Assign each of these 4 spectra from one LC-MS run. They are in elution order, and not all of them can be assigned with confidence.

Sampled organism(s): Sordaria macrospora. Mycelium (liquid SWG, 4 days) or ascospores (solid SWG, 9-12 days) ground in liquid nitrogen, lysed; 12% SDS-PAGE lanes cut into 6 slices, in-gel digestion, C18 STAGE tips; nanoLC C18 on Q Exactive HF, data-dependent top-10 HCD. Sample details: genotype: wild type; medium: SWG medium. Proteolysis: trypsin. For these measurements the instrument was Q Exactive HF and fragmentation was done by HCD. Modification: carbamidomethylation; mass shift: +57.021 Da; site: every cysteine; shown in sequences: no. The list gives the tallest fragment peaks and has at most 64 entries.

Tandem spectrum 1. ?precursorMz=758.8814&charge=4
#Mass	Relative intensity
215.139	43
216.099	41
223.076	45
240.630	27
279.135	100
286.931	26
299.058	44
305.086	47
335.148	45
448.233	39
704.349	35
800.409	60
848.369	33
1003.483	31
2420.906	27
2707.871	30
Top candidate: SQKDELVLSGNSLEGVSQSAADIQQICR
Assignment confidence: 60%
Other possibilities: -
Ions assigned:
ion	m/z
y2	335.148
y3	448.233
y5	704.349
y8	1003.483
b2	216.099
b7	800.409

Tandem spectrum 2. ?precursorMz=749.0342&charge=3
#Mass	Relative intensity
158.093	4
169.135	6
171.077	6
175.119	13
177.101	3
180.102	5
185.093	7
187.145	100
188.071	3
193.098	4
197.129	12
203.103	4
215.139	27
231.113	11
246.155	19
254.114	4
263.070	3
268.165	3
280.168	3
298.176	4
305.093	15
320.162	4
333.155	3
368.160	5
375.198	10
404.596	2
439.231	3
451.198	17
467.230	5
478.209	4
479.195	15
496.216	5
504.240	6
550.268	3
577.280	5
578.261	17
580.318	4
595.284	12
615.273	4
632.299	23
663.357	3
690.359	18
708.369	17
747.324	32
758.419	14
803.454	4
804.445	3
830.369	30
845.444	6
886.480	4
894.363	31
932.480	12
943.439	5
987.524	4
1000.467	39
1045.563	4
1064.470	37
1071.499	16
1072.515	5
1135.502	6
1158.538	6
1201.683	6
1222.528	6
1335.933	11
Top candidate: QFGYVILTTSAGIM(+15.99)DQEEAR
Assignment confidence: 99%
Other possibilities: -
Elemental formula: C97H153N25O34S
Calculated monoisotopic mass: 2244.0732 Da
Ions assigned:
ion	m/z
y1	175.119
y2	246.155
y3	375.198
y4	504.240
y5	632.299
y6	747.324
y7	894.363
y9	1064.470
y10	1135.502
y11	1222.528
b3	333.155
b4	496.216
b5	595.284
b6	708.369
y1-NH3	158.093
y5-NH3	615.273
y9-CH4SO	1000.467
y10-CH4SO	1071.499
y11-CH4SO	1158.538
b4-H2O	478.209
b4-NH3	479.195
b5-H2O	577.280
b5-NH3	578.261
b6-H2O	690.359
internal-TT-H2O	185.093
internal-LT-CO	187.145
internal-LT-H2O	197.129
internal-TT	203.103
internal-LT	215.139
internal-M(+15.99)D	263.070
internal-GYV	320.162
internal-FGY	368.160
internal-FGYV	467.230

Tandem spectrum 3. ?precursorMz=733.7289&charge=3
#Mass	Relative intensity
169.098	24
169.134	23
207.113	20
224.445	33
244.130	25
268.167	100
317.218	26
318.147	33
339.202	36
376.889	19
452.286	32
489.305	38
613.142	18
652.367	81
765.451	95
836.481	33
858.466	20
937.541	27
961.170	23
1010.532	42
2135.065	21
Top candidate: APVALFGVDGTYATALYTAAVK
Assignment confidence: 90%
Other possibilities: -
Elemental formula: C103H159N23O30
Calculated monoisotopic mass: 2198.1623 Da
Ions assigned:
ion	m/z
y3	317.218
y5	489.305
y6	652.367
y7	765.451
y8	836.481
y9	937.541
b2	169.098
b3	268.167
b4	339.202
b5	452.286
b11-H2O	1010.532
internal-ATA	244.130

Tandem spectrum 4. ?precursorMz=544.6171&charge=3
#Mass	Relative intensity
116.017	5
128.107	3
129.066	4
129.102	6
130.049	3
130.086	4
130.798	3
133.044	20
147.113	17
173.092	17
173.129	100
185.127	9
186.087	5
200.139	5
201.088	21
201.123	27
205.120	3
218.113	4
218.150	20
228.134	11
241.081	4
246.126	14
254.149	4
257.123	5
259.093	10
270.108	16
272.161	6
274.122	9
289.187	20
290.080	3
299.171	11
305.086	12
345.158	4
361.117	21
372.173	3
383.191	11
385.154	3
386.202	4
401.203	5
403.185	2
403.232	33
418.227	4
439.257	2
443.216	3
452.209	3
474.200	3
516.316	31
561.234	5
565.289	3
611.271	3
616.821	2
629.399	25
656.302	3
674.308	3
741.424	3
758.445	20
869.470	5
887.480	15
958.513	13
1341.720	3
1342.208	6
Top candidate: SIAECLAEELINAAK
Assignment confidence: 99%
Other possibilities: -
Elemental formula: C69H118N18O25S
Calculated monoisotopic mass: 1630.8236 Da
Ions assigned:
ion	m/z
y1	147.113
y2	218.150
y3	289.187
y4	403.232
y5	516.316
y6	629.399
y7	758.445
y8	887.480
y9	958.513
b2	201.123
b3	272.161
b4	401.203
b5	561.234
y1-H2O	129.102
y1-NH3	130.086
y2-H2O	200.139
y4-NH3	386.202
y8-H2O	869.470
b3-H2O	254.149
b4-H2O	383.191
b6-H2O	656.302
a2	173.129
internal-AE-CO	173.092
internal-IA	185.127
internal-NA	186.087
internal-AE	201.088
internal-IN	228.134
internal-EE-H2O	241.081
internal-CL-CO	246.126
internal-NAA	257.123
internal-EE	259.093
internal-CL	274.122
internal-EC	290.080
internal-INA	299.171
internal-CLA	345.158
internal-AEC	361.117
internal-LAEE	443.216
internal-IAEC	474.200
Imm-C(cam)	133.044